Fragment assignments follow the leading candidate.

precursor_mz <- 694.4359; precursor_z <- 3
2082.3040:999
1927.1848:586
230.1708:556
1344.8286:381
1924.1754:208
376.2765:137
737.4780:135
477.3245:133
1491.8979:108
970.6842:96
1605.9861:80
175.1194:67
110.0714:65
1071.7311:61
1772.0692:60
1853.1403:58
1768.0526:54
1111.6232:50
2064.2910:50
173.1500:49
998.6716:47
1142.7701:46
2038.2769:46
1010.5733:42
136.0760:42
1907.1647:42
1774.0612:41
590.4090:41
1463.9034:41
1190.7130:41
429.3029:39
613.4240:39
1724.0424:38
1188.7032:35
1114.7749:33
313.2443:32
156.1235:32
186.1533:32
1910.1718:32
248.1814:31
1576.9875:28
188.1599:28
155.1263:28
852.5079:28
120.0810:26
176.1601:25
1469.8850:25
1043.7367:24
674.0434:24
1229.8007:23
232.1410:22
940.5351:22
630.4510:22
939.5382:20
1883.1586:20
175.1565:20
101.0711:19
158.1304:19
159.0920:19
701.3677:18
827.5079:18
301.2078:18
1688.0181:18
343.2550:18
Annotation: y1 = 376.28, y2 = 477.32, y3 = 590.41, y4 = 737.48, y5 = 852.51, y6 = 939.54, y7 = 1010.57, y8 = 1111.62, y12 = 1724.04, b2 = 429.30, b4 = 613.42, b5 = 970.68, b6 = 1071.73, b7 = 1142.77, b8 = 1229.80, b9 = 1344.83, b10 = 1491.90, b12-H2O = 1688.02, a6 = 1043.74, a7 = 1114.77, a10 = 1463.90, Imm-F = 120.08, tag ion = 230.17, y6+i = 940.54
Peptide: K[+229.1629]AALK[+229.1629]TASDFITK[+229.1629] (confidence 0.65); or [+229.1629]-KAALK[+229.1629]TASDFITK[+229.1629] (confidence 0.35)
Positional isomers that this scan does not fully resolve.
Source protein: Gelsolin (GSN, P06396)
Taxon: Homo sapiens

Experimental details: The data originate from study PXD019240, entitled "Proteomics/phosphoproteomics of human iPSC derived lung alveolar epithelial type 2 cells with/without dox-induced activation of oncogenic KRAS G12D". Sample source (organism): Homo sapiens. Sample conditions: strain: iPSC line with NKX2-1 GFP and SFTPC tdTomato reporters; material: iPSC-derived alveolar epithelial type 2 cells; genotype: doxycycline-inducible KRAS G12D in AAVS1; extract: whole proteome; tmt mix: doxycycline vs vehicle. The peptides come from proteins digested with trypsin. MS/MS acquired on Q Exactive HF-X. The software merged each recognised isotope cluster into one peak at charge 1.